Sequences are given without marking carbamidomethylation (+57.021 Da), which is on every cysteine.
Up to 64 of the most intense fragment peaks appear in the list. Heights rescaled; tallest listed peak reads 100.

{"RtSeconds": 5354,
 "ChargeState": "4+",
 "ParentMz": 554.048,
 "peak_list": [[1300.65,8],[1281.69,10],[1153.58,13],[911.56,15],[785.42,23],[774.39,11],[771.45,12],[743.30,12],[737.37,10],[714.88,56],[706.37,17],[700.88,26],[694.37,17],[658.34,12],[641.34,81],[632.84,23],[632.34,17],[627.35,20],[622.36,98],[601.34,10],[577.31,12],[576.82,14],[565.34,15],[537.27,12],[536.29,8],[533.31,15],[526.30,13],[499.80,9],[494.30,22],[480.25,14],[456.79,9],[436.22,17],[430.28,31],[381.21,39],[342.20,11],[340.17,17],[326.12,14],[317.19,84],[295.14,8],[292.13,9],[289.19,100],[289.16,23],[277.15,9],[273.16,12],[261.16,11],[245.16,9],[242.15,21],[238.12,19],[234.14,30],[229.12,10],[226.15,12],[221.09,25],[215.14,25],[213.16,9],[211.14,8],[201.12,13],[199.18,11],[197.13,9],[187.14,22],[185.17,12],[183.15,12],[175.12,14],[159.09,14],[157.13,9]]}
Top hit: KPLVINREDSEFYGALFSK, firm
Calculated monoisotopic mass: 2212.1528 Da
Explained intensity: 39%
Bond coverage: 10 of 18
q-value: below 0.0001
Taxon: Nematostella vectensis
Neutral mass: 2212.163 Da
Explained peaks:
| m/z | ion |
|---|---|
| 211.14 | b4-NH3^2 |
| 226.15 | b2 |
| 234.14 | y2 |
| 242.15 | GAL internal |
| 292.13 | YGA internal |
| 381.21 | y3 |
| 494.30 | y4 |
| 533.31 | b9^2 |
| 565.34 | y5 |
| 576.82 | b10^2 |
| 622.36 | y6 |
| 632.34 | b11-H2O^2 |
| 632.84 | b11-H2O^2 13C |
| 641.34 | b11^2 |
| 706.37 | b12-NH3^2 |
| 714.88 | b12^2 |
| 785.42 | y7 |
| 1281.69 | b11 |

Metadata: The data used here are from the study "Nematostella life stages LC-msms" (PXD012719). In terms of species, the sample is from Nematostella vectensis. Cleavage enzyme: trypsin. The mass spectrometer used was Q Exactive, with HCD as the fragmentation method.